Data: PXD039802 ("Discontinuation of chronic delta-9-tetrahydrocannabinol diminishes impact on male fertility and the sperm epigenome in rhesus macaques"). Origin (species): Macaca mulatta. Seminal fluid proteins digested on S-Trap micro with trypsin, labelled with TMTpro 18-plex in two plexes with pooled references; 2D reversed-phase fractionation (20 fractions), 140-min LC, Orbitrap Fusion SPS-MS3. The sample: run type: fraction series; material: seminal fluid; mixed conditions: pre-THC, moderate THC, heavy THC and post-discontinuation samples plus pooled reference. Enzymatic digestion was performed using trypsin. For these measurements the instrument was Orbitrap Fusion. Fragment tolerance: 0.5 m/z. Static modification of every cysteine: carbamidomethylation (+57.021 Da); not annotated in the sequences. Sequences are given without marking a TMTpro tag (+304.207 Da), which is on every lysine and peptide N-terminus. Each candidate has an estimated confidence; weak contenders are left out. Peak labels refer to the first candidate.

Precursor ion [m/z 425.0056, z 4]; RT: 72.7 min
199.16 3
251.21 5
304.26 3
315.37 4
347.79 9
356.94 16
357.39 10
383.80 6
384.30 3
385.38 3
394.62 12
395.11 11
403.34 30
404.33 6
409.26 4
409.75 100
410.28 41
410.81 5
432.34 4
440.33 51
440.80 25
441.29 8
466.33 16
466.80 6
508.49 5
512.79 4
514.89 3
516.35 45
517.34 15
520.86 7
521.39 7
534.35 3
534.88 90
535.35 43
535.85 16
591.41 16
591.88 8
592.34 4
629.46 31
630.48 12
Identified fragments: 304.26: y2, 403.34: y3, 516.35: y4, 629.46: y5, 315.37: y5++, 383.80: y6++, 440.33: y7++, 409.75: b4++, 466.33: b5++, 534.88: b6++, 356.94: b6+++, 591.41: b7++, 394.62: b7+++, 404.33: y3 isotope, 517.34: y4 isotope, 630.48: y5 isotope
Proposed peptide: RIEDIHLLVER (0.99)
Modified residues: only the fixed ones; Chemical formula: C69[13C]7H130N20[15N]2O21; Calculated monoisotopic mass: 1695.9956 Da; Explained intensity: 66%; Cleavages seen: 6 of 10; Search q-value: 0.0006; Protein: Autotaxin (ENPP2, F6YGP1); Position in protein: 586-596; Taxon: Macaca mulatta; Neutral mass: 1695.993 Da